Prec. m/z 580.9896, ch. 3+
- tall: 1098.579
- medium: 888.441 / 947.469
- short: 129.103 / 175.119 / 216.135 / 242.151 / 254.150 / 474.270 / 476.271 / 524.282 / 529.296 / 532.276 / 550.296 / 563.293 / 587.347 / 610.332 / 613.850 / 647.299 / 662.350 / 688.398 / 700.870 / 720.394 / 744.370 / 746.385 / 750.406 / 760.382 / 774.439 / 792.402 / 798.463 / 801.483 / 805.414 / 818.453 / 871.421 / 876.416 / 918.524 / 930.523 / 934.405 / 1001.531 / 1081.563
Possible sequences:
1. IQVSSKPIQLDEIDR, 0.99
Modified residues: none | Chemical formula: C75H129N21O26 | Mass error: +3.0 ppm | Cleavages seen: 10 of 14 | Observed mass: 1739.947 Da | Stretches of unproven order: I1-Q2, E12-D14
Fragment assignments: 175.119 y1+, 216.135 int(SK), 242.151 b2+, 532.276 y4+, 613.850 y10++, 647.299 y5+, 700.870 y12++, 750.406 y13++, 760.382 y6+, 871.421 y7-NH3+, 888.441 y7+, 1001.531 y8+, 1081.563 y9-NH3+, 1098.579 y9+

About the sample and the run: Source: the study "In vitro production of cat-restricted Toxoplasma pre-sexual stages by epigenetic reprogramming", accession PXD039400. Species in the dataset: Homo sapiens and Toxoplasma gondii RH. Sample details: strain: RH AP2XII-1 mAID / AP2XI-2 mAID; material: infected human foreskin fibroblast cells; genotype: AP2XII-1 and AP2XI-2 conditional double knockdown (auxin-inducible degron); treatment: indole-3-acetic acid (AP2 depletion); time: 48 h; medium: DMEM with 10% fetal bovine serum. The peptides result from digestion with trypsin. The instrument was Q Exactive HF.